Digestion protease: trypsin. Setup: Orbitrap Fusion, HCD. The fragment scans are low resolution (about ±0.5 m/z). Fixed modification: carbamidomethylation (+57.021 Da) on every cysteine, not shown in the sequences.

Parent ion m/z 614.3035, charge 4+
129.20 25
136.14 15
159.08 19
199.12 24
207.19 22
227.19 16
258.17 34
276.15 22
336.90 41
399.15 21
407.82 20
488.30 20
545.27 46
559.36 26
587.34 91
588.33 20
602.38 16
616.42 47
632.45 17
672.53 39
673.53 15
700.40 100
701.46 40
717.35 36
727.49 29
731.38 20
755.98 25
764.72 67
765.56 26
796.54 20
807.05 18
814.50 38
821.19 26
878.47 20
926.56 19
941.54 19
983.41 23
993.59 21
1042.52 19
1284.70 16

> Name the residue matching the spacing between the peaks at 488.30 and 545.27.
That is a gap of 56.97, so it matches glycine (G) (residue mass 57.02).

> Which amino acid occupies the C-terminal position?
K, lysine.

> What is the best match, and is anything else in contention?
1. MLRGELPEGWDKDLPTAGPDEK [high, 99%]

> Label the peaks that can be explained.
y1-H2O at 129.20; Imm-W at 159.08; b2-H2O at 227.19; y2-H2O at 258.17; y2 at 276.15; b7++ at 399.15; y8++ at 407.82; y4 at 488.30; y5 at 545.27; a5 at 559.36; b5 at 587.34; b5 M+1 at 588.33; y6 at 616.42; b6 at 700.40; b6 M+1 at 701.46; y7 at 717.35; y13-H2O++ or b20+++ at 727.49; b13++ or y14++ at 764.72; y8 at 814.50; b14++ at 821.19; b8 at 926.56; b9 at 983.41; y10 at 1042.52; b11 at 1284.70